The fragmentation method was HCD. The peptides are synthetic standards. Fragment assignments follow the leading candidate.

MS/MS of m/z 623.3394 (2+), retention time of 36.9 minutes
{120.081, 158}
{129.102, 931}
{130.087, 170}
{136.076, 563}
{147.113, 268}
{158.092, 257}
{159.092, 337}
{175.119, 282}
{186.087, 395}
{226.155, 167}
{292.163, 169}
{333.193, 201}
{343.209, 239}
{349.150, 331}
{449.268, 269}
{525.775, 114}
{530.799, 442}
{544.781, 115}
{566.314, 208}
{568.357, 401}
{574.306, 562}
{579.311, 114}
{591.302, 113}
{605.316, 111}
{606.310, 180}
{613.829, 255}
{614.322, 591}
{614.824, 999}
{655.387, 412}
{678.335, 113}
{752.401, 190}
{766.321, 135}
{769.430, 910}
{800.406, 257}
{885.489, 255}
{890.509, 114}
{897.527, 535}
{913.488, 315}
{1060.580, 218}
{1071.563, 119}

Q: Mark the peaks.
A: {"136.08": "immonium Y", "158.09": "a(2)", "175.12": "y(1)", "186.09": "b(2)", "226.16": "int PK", "292.16": "int YK", "343.21": "y(3)", "349.15": "b(3)", "449.27": "y(8) 2+", "530.80": "y(9) 2+", "566.31": "y(10) 2+", "568.36": "y(5)", "614.82": "p-NH3 2+", "655.39": "y(6)", "752.40": "y(7)-NH3", "769.43": "y(7)", "897.53": "y(8)", "1060.58": "y(9)", "1071.56": "b(10)"}

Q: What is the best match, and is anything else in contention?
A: NAYKNSPKPAR
P(correct): 0.99

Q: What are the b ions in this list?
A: b2, b3 and b10.

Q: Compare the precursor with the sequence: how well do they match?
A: Calc. m/z 623.3386, error +1.3 ppm.

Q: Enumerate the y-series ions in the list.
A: y1, y3, y5, y6, y7, y8, y9 and y10.

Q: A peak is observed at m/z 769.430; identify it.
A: m/z 769.430 corresponds to y(7), i.e. the last 7 residues (NSPKPAR), charge 1+.